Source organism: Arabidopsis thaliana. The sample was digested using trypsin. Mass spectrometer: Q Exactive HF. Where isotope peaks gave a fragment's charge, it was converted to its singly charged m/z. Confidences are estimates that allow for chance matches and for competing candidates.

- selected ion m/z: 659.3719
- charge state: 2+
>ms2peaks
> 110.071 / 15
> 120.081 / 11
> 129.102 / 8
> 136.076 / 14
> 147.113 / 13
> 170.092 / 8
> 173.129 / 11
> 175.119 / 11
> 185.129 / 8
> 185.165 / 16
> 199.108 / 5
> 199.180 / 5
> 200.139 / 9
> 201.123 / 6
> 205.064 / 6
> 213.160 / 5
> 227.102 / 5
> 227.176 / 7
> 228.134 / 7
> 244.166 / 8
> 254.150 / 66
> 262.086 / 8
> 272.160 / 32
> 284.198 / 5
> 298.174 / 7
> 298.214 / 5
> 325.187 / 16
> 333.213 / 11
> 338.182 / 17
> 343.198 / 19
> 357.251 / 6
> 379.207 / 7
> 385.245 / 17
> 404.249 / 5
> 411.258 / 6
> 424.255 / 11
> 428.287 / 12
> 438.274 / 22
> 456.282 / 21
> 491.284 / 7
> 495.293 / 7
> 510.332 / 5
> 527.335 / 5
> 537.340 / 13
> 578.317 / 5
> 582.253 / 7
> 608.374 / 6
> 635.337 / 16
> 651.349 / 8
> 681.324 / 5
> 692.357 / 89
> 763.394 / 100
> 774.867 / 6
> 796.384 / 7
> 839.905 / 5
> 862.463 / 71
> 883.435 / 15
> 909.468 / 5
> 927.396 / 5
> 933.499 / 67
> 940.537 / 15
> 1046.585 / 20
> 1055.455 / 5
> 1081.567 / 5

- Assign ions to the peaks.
  147.113 = y1, 333.213 = y3, 404.249 = y4, 491.284 = y5, 578.317 = y6, 635.337 = y7, 692.357 = y8, 763.394 = y9, 862.463 = y10, 933.499 = y11, 1046.585 = y12, 272.160 = b3, 385.245 = b4, 456.282 = b5, 129.102 = y1-H2O, 254.150 = b3-H2O, 438.274 = b5-H2O, 537.340 = b6-H2O, 608.374 = b7-H2O, 244.166 = a3, 357.251 = a4, 428.287 = a5, 185.129 = internal LA, 199.180 = internal IL-CO, 227.176 = internal IL, 228.134 = internal VAG, 284.198 = internal LAV, 298.214 = internal ILA

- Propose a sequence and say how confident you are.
  GTILAVAGGSSASVK (prob. 99%)

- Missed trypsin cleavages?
  Count: 0.

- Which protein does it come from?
  WD repeat-containing protein VIP3 (VIP3, Q9SZQ5), residues 114 to 128.

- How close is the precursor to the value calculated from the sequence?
  Computed m/z 659.3723, giving -0.6 ppm error.

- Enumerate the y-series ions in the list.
  y1, y3, y4, y5, y6, y7, y8, y9, y10, y11 and y12.